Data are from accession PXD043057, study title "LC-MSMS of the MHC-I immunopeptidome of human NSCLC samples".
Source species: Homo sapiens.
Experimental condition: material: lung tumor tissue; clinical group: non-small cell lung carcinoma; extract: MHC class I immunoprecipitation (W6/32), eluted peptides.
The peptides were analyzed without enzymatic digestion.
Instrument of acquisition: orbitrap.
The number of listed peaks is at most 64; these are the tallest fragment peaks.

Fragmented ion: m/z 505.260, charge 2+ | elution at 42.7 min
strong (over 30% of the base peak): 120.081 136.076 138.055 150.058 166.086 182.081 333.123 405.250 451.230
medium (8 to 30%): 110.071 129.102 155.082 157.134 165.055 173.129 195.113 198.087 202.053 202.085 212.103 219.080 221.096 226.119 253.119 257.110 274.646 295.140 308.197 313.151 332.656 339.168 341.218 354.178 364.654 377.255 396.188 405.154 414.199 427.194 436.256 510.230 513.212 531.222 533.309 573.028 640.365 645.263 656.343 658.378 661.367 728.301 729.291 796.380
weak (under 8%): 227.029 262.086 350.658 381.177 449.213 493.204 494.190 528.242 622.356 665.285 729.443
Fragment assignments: 150.06 is y(1) | 221.10 is y(2) | 656.34 is y(6) | 354.18 is b(3) | 451.23 is b(4) | 661.37 is b(6)
Candidates:
* QQPPPLQAM - 0.90
Mods: none | Formula: C44H72N12O13S | Share of listed intensity explained: 12% | Backbone bonds with an ion: 5 of 8 | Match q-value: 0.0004 | Source protein: TOX high mobility group box family member 4 (TOX4, O94842) | Taxon: Homo sapiens | Stretches of unproven order: Q1-P3, P5-L6